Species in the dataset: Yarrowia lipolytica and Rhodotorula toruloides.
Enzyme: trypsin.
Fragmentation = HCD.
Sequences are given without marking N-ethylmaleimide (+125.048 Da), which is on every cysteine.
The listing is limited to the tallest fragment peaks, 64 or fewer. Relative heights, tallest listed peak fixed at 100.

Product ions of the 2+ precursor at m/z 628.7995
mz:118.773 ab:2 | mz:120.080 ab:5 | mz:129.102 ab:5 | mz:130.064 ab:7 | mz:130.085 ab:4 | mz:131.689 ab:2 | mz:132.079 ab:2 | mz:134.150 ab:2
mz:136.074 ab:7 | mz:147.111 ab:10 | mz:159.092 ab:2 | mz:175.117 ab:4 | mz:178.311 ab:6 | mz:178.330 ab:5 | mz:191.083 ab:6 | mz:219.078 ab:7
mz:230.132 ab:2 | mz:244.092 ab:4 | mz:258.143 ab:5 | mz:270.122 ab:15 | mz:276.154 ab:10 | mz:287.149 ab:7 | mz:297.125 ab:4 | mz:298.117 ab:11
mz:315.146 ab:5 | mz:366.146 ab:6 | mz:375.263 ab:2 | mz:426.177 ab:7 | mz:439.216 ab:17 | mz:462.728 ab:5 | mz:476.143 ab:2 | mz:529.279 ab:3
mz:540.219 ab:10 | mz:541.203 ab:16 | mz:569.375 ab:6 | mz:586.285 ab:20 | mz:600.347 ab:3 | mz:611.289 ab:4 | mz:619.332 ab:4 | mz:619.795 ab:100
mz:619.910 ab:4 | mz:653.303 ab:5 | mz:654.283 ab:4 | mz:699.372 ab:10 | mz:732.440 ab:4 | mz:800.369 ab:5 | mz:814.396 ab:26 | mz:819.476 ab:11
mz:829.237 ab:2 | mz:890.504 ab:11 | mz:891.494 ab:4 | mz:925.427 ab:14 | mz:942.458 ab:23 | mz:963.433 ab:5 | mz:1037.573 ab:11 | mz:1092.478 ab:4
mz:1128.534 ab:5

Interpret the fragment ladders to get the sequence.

Precursor m/z = 628.7995, charge = 2+, neutral mass = 1255.584 Da.

y series, C-terminal residue first, counted from water plus a proton (19.018):
y1 147.111: +128.093 = K
y2 276.154: +129.043 = E
y3 439.216: +163.062 = Y
y4 586.285: +147.069 = F
y5 699.372: +113.087 = L/I
y6 814.396: +115.024 = D
y7 942.458: +128.062 = Q
y8 1128.534: +186.076 = W
Last y ion to MH+: 128.06 = Q

The assignment is QWQDLFYEK, and calculation gives its mass as 1255.587 Da. The mass differences alone cannot distinguish L from I.

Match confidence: near certain, 99%
Peak assignments:
147.111: y1 +K
276.154: y2 +E
439.216: y3 +Y
586.285: y4 +F
699.372: y5 +L
814.396: y6 +D
942.458: y7 +Q
1128.534: y8 +W
315.146: b2 +QW
129.102: y1-H2O
130.085: y1-NH3
258.143: y2-H2O
925.427: y7-NH3
462.728: y7-H2O^2+
298.117: b2-NH3
426.177: b3-NH3
540.219: b4-H2O
541.203: b4-NH3
653.303: b5-H2O
654.283: b5-NH3
800.369: b6-H2O
963.433: b7-H2O
1092.478: b8-H2O
287.149: a2
619.795: precursor-H2O^2+
244.092: internal-QD
120.080: immonium F
136.074: immonium Y
159.092: immonium W